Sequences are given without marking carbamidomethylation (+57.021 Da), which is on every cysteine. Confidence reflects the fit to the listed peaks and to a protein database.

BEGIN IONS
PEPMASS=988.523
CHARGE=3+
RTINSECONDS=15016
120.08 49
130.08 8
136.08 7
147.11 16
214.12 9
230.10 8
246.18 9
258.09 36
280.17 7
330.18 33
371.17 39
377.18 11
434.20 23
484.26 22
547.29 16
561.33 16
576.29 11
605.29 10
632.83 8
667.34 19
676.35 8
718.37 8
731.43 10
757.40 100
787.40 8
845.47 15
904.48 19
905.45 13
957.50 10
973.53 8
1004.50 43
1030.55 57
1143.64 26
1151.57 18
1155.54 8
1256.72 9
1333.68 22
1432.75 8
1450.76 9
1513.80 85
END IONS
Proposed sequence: [Carbamyl]-GLYGIKDDVFLSVPCILGQNGISDLVK (almost certain, 99%)
Calculated monoisotopic mass: 2962.5474 Da
Matched intensity: 86%
Source protein: L-lactate dehydrogenase A chain (LDHA, P00338)
Protein positions: 279-305
Stretches of unproven order: G1-L2, K6-V9, P14-C15, G21-I22, S23-L25
Assignments: 120.08 (imm. F); 130.08 (y1-NH3); 136.08 (imm. Y); 147.11 (y1); 214.12 (b2); 230.10 (internal PC-CO); 246.18 (y2); 258.09 (internal PC); 371.17 (internal PCI); 377.18 (b3); 434.20 (b4); 484.26 (internal PCIL); 547.29 (b5); 561.33 (y5); 576.29 (b10^2); 632.83 (b11^2); 667.34 (b12-H2O^2); 676.35 (b12^2); 731.43 (y7); 757.40 (y14^2); 845.47 (y8); 973.53 (y9); 1004.50 (b9); 1030.55 (y10); 1143.64 (y11); 1151.57 (b10); 1256.72 (y12); 1333.68 (b12-H2O); 1432.75 (b13-H2O); 1450.76 (b13); 1513.80 (y14)

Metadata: Sample origin: Homo sapiens. Recorded for this sample: material: cell line; strain: 59M. Protease: trypsin. Note that fragmentation was by HCD.